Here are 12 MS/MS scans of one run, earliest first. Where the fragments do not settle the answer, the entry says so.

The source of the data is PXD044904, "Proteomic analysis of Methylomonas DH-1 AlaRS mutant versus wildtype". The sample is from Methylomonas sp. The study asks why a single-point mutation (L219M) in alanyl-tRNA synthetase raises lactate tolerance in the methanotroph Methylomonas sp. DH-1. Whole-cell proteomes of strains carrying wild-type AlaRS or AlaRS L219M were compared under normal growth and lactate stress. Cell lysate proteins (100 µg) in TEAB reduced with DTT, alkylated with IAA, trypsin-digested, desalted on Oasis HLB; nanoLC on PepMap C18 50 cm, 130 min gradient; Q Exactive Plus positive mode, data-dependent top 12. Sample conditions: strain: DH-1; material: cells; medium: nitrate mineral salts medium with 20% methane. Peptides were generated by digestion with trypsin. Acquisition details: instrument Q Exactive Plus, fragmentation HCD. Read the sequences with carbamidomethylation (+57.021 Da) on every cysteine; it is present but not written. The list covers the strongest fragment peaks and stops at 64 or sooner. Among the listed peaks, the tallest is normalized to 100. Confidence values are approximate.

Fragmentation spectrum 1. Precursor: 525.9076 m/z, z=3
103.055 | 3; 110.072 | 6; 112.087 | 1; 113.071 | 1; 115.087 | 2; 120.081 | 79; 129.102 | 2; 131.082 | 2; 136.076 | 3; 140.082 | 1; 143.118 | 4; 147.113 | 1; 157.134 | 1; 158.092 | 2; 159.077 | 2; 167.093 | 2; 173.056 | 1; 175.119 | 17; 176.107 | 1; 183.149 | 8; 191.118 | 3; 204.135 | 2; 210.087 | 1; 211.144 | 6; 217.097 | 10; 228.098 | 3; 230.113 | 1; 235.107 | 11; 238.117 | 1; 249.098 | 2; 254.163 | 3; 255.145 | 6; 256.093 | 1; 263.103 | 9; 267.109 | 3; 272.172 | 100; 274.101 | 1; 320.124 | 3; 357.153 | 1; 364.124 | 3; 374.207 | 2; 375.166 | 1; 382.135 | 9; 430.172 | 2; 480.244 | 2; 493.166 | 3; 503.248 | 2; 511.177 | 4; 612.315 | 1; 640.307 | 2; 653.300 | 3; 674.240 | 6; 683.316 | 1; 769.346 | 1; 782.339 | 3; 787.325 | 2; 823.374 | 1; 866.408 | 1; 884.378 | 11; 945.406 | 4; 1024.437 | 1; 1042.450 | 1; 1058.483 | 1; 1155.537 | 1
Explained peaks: 175.119 -> y1 +R | 272.172 -> y2 +P | 653.300 -> y5 +HED | 782.339 -> y6 +E | 945.406 -> y7 +Y | 1058.483 -> y8 +L | 1155.537 -> y9 +P | 263.103 -> b2 +FD | 320.124 -> b3 +G | 158.092 -> y1-NH3 | 254.163 -> y2-H2O | 255.145 -> y2-NH3 | 235.107 -> a2 | 131.082 -> int. GT-CO | 159.077 -> int. GT | 173.056 -> int. DG | 183.149 -> int. PL-CO | 211.144 -> int. PL | 249.098 -> int. EH-H2O | 256.093 -> int. DGT-H2O | 267.109 -> int. EH | 274.101 -> int. DGT | 364.124 -> int. HED-H2O | 374.207 -> int. PLY | 382.135 -> int. HED | 430.172 -> int. YEH | 503.248 -> int. PLYE | 511.177 -> int. EHED | 640.307 -> int. PLYEH | 769.346 -> int. PLYEHE | 110.072 -> imm. H | 112.087 -> imm. R-NH3 | 120.081 -> imm. F | 136.076 -> imm. Y
Ranking:
- FDGTPLYEHEDPR: 0.98
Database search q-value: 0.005

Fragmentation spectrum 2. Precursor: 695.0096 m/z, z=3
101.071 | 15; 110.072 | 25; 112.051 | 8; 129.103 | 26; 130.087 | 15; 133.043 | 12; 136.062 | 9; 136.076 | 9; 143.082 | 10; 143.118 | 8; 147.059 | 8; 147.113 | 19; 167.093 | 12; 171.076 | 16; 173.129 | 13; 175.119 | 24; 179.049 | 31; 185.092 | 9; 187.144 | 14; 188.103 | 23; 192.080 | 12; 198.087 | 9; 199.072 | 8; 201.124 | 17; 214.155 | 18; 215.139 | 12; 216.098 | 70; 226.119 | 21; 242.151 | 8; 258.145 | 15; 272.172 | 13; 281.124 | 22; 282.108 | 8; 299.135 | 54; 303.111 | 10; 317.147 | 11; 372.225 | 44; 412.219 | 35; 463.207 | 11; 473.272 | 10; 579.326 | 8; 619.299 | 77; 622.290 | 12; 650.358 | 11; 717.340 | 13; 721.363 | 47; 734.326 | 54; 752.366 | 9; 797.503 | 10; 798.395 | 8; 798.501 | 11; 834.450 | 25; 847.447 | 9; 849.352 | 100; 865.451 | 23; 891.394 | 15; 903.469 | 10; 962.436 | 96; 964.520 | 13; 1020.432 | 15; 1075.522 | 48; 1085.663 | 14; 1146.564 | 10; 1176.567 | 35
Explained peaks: none made
Ranking: no peptide assigned

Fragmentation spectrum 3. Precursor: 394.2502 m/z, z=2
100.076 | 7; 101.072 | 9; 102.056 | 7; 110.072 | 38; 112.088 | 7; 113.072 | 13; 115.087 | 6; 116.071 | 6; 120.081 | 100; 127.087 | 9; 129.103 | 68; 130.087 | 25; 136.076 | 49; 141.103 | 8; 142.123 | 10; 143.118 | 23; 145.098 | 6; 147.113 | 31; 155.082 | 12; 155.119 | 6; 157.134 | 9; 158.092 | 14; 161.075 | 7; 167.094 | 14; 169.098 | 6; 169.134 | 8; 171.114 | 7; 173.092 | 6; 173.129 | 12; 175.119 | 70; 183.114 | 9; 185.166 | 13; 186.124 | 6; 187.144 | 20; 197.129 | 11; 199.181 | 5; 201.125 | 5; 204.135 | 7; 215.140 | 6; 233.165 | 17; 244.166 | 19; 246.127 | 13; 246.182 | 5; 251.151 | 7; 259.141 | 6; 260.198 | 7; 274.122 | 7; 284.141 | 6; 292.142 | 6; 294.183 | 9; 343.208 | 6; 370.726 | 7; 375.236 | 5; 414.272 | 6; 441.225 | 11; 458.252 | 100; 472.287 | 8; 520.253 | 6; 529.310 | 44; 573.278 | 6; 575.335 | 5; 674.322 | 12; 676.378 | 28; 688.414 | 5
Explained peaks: 147.113 -> y1 +K | 246.182 -> y2 +V | 575.335 -> y5 +LDT | 688.414 -> y6 +L | 129.103 -> y1-H2O | 130.087 -> y1-NH3 | 185.166 -> a2
Ranking:
- VLLDTVK: 0.70
- anything else: 0.30

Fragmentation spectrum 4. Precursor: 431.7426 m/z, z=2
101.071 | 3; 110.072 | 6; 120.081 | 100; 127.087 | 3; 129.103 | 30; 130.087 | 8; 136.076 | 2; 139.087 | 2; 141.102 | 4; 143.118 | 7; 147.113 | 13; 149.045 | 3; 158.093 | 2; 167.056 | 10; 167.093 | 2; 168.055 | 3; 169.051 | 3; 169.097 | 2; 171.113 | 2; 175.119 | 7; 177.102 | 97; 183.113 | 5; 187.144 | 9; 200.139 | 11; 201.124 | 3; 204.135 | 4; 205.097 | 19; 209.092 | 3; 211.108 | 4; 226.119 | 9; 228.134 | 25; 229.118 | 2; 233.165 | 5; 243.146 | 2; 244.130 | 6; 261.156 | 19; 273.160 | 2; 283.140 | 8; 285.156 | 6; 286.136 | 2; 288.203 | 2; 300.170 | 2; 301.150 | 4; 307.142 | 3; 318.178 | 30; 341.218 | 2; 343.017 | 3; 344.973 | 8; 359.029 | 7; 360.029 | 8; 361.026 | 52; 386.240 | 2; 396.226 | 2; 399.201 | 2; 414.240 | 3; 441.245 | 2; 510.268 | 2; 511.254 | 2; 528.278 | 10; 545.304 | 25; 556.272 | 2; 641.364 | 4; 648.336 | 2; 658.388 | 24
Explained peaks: 147.113 -> y1 +K | 261.156 -> y2 +N | 273.160 -> y5^2 +NLG | 658.388 -> y6 +L | 205.097 -> b2 +GF | 318.178 -> b3 +L | 545.304 -> b5 +NL | 129.103 -> y1-H2O | 130.087 -> y1-NH3 | 243.146 -> y2-H2O | 244.130 -> y2-NH3 | 301.150 -> y3-NH3 | 414.240 -> y4-NH3 | 641.364 -> y6-NH3 | 300.170 -> b3-H2O | 528.278 -> b5-NH3 | 177.102 -> a2 | 143.118 -> int. LG-CO | 171.113 -> int. LG | 200.139 -> int. LN-CO | 228.134 -> int. LN | 285.156 -> int. NLG | 341.218 -> int. LNL | 399.201 -> int. NLGN | 120.081 -> imm. F
Ranking:
- GFLNLGNK: 0.75
- anything else: 0.25

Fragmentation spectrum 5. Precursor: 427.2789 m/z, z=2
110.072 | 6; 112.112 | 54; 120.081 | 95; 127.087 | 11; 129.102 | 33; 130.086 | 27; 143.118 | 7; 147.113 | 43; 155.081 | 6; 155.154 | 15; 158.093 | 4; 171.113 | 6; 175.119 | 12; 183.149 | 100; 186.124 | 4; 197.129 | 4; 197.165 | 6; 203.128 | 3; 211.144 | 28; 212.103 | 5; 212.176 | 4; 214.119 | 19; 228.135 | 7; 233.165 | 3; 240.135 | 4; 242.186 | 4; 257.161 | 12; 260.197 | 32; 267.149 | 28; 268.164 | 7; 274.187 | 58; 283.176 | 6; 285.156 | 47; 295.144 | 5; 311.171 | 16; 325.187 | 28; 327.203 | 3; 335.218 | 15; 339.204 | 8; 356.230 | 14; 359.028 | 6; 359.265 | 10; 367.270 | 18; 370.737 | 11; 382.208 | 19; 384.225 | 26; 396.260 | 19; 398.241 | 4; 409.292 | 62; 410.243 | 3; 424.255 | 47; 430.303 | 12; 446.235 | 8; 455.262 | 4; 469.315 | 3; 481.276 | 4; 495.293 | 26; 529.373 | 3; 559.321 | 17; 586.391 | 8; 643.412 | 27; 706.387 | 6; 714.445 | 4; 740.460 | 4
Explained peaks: 147.113 -> y1 +K | 260.197 -> y2 +L | 359.265 -> y3 +V | 529.373 -> y5 +AV | 586.391 -> y6 +G | 268.164 -> b3 +APV | 325.187 -> b4 +G | 495.293 -> b6 +AV | 129.102 -> y1-H2O | 130.086 -> y1-NH3 | 242.186 -> y2-H2O
Ranking:
- APVGAVVLK: 0.65
- anything else: 0.35

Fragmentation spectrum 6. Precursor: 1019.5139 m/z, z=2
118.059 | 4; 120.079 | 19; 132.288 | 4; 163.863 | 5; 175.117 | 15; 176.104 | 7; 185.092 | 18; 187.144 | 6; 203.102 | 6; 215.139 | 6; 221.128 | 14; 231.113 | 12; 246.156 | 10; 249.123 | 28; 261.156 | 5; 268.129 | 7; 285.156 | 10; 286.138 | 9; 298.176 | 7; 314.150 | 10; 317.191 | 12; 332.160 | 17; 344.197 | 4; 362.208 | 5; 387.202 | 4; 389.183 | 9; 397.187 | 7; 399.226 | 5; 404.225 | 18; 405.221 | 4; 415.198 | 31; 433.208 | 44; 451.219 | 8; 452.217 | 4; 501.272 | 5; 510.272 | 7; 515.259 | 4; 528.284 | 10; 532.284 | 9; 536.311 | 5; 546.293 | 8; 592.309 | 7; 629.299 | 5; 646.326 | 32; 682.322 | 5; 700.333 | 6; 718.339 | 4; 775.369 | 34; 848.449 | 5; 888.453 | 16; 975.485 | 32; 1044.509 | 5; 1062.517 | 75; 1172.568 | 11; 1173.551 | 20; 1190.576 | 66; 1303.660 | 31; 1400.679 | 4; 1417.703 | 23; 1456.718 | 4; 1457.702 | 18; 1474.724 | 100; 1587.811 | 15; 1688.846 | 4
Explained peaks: 175.117 -> y1 +R | 246.156 -> y2 +A | 317.191 -> y3 +A | 404.225 -> y4 +S | 532.284 -> y5 +Q | 646.326 -> y6 +N | 775.369 -> y7 +E | 888.453 -> y8 +I | 975.485 -> y9 +S | 1062.517 -> y10 +S | 1190.576 -> y11 +Q | 1303.660 -> y12 +L | 1417.703 -> y13 +N | 1474.724 -> y14 +G | 1587.811 -> y15 +I | 1688.846 -> y16 +T | 249.123 -> b2 +FT | 451.219 -> b4 +TT | 848.449 -> b8 | 387.202 -> y4-NH3 | 515.259 -> y5-NH3 | 629.299 -> y6-NH3 | 1044.509 -> y10-H2O | 1172.568 -> y11-H2O | 1173.551 -> y11-NH3 | 1400.679 -> y13-NH3 | 1456.718 -> y14-H2O | 1457.702 -> y14-NH3 | 231.113 -> b2-H2O | 332.160 -> b3-H2O | 433.208 -> b4-H2O | 546.293 -> b5-H2O | 718.339 -> b7-NH3 | 221.128 -> a2 | 185.092 -> int. TT-H2O | 187.144 -> int. TI-CO | 203.102 -> int. TT | 215.139 -> int. TI | 285.156 -> int. IGN | 120.079 -> imm. F
Ranking:
- FTTTIGNLQSSIENQSAAR: 0.99
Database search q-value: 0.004

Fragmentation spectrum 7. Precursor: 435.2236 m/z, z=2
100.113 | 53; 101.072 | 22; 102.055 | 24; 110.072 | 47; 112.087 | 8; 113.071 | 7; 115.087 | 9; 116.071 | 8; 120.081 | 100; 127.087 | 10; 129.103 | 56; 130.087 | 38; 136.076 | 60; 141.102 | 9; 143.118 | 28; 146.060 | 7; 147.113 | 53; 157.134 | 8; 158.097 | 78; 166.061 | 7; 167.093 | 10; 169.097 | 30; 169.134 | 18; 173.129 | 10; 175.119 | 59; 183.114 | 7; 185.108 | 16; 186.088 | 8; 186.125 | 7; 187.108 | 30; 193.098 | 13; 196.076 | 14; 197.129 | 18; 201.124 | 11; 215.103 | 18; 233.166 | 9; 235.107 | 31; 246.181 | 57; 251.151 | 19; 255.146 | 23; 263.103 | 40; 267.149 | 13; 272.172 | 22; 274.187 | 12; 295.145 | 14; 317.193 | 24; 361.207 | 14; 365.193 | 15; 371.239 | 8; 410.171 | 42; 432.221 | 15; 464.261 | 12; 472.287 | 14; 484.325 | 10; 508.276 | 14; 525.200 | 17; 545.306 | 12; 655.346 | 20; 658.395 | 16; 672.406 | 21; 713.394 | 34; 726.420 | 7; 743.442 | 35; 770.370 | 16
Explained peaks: 147.113 -> y1 +K | 246.181 -> y2 +V | 361.207 -> y3 +D | 508.276 -> y4 +F | 655.346 -> y5 +F | 770.370 -> y6 +D | 215.103 -> b2 +VD | 129.103 -> y1-H2O | 130.087 -> y1-NH3 | 187.108 -> a2 | 410.171 -> int. DFF | 525.200 -> int. DFFD | 120.081 -> imm. F
Ranking:
- VDFFDVK: 0.95
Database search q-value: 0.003

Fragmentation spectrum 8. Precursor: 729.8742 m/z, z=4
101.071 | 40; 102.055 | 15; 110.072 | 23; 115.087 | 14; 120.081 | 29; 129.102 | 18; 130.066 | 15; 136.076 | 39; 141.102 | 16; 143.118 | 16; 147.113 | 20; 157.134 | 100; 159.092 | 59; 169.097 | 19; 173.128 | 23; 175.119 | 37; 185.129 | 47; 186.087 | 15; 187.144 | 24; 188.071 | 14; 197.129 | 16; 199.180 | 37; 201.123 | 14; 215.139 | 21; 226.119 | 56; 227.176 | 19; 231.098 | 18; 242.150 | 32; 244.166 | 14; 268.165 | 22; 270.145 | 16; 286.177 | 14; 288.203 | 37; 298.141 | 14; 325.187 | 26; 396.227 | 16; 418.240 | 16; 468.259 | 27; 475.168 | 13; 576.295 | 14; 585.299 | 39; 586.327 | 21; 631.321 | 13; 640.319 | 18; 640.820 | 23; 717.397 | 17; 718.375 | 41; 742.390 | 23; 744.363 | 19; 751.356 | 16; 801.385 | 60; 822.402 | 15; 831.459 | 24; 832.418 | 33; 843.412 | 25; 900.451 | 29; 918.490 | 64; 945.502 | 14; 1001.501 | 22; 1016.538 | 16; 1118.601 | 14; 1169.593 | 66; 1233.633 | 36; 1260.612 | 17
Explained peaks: none made
Ranking: unassigned

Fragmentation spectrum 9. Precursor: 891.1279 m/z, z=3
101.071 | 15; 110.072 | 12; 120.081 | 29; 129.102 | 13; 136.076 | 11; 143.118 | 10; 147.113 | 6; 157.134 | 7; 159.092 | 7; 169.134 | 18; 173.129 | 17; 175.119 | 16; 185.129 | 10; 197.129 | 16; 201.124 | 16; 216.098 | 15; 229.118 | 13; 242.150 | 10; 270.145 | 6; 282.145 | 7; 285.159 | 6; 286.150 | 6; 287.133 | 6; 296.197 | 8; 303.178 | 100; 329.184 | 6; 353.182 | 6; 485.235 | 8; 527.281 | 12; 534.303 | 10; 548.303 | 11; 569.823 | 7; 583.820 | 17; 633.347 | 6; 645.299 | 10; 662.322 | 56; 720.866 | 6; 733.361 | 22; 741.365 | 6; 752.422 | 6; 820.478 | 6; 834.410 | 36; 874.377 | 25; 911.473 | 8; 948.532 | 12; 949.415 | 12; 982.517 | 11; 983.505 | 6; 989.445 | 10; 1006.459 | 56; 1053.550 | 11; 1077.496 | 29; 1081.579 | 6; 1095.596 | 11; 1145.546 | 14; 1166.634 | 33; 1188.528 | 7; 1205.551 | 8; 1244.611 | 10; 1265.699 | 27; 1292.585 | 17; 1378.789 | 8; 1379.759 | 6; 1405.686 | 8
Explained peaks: none made
Ranking: not identified

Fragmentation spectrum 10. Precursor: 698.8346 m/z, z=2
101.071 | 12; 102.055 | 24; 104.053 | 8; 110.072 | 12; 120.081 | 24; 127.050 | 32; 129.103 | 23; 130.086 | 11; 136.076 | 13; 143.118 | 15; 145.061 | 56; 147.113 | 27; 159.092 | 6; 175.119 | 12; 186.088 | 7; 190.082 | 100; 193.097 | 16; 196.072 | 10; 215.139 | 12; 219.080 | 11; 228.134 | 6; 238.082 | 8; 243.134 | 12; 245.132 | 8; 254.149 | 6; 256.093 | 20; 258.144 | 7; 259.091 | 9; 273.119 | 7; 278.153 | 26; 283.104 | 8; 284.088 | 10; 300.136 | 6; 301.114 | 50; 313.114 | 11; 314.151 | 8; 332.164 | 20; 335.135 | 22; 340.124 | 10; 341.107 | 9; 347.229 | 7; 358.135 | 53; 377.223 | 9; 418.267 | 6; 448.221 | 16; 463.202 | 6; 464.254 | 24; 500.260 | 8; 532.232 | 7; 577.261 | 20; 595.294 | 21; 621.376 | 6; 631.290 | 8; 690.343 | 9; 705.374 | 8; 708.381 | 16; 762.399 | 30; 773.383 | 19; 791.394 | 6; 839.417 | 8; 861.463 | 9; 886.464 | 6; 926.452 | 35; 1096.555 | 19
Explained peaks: none made
Ranking: none found

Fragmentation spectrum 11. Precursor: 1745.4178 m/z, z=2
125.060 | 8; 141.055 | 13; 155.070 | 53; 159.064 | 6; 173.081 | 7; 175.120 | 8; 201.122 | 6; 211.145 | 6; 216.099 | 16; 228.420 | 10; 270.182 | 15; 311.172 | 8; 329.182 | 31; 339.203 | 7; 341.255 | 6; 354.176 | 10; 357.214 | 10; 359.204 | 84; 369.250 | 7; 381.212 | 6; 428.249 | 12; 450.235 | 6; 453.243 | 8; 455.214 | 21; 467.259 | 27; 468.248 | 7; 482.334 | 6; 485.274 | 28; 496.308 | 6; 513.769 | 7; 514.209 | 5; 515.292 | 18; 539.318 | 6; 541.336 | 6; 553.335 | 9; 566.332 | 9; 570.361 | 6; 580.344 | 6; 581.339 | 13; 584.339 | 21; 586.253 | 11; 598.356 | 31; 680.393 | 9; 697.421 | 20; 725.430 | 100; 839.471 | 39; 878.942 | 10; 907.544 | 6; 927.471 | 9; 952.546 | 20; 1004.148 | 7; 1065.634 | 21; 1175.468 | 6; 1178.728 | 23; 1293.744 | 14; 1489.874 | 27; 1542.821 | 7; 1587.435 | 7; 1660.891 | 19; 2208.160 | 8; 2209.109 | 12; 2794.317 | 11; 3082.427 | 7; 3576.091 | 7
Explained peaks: 175.120 -> y1 +R | 359.204 -> y3 +PS | 515.292 -> y5 +GV | 725.430 -> y7 +PL | 839.471 -> y8 +N | 952.546 -> y9 +L | 1065.634 -> y10 +L | 1178.728 -> y11 +I | 1293.744 -> y12 +D | 1489.874 -> y14 +PV | 2208.160 -> y21 | 270.182 -> b3 +GVI | 357.214 -> b4 +S | 485.274 -> b5 +Q | 598.356 -> b6 +I | 697.421 -> b7 +V | 907.544 -> b9 +PI | 339.203 -> b4-H2O | 467.259 -> b5-H2O | 468.248 -> b5-NH3 | 580.344 -> b6-H2O | 581.339 -> b6-NH3 | 680.393 -> b7-NH3 | 570.361 -> a6 | 201.122 -> int. IS | 211.145 -> int. PI | 216.099 -> int. SQ | 311.172 -> int. NPV | 329.182 -> int. ISQ | 428.249 -> int. VISQ | 455.214 -> int. PIED | 586.253 -> int. PIEDM
Ranking:
- GVISQIVPIEDMPYTADGNPVDILLNPLGVPSR: 0.99
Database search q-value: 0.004

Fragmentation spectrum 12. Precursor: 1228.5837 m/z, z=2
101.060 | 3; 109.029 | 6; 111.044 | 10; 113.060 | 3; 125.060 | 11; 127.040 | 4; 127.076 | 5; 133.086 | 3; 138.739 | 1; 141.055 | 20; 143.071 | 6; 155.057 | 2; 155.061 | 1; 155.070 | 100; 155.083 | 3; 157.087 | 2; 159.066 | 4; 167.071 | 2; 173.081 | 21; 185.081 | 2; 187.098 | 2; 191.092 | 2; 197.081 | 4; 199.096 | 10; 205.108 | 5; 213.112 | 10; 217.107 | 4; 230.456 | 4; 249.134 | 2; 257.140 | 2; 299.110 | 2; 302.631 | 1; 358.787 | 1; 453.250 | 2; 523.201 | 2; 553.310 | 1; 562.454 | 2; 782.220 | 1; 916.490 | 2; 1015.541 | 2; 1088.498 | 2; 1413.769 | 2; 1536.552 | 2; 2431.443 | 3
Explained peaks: none made
Ranking: no reliable match